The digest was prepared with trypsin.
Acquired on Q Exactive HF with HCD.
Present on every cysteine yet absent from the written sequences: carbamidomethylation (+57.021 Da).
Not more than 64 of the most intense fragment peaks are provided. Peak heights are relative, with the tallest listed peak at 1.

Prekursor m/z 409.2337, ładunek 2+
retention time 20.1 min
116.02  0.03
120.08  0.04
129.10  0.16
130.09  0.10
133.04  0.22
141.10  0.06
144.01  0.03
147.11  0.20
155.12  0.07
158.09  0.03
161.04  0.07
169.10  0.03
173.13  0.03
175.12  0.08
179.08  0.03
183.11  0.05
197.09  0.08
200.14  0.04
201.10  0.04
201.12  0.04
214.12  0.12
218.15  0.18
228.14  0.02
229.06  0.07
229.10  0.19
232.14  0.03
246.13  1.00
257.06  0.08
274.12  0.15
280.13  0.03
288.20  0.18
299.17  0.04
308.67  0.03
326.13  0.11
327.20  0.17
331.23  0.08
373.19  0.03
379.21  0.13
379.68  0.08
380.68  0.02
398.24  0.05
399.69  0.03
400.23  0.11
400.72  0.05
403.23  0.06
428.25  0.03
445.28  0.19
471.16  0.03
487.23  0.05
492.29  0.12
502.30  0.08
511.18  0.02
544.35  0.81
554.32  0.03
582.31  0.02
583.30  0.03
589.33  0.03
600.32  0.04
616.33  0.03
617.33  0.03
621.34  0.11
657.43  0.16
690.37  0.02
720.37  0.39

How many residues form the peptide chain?
7 residues long.

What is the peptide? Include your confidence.
CIVNLAK
Match probability: 99%

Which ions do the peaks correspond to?
y1-H2O at 129.10, y1-NH3 at 130.09, a1 at 133.04, y1 at 147.11, y2-H2O at 200.14, y2-NH3 at 201.12, int(VN) at 214.12, y2 at 218.15, a2 at 246.13, b2 at 274.12, int(NLA) at 299.17, int(IVN) at 327.20, y3 at 331.23, b3 at 373.19, int(VNLA) at 398.24, parent-H2O^2+ at 400.23, parent-NH3^2+ at 400.72, y4-NH3 at 428.25, y4 at 445.28, b4 at 487.23, y5 at 544.35, b5-H2O at 582.31, b5-NH3 at 583.30, b5 at 600.32, y6 at 657.43

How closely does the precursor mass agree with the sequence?
The m/z calculates to 409.2337, so the error is +0.1 ppm.

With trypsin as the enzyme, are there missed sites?
Count: 0.

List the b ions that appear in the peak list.
b2, b3, b4 and b5.

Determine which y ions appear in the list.
y1, y2, y3, y4, y5 and y6.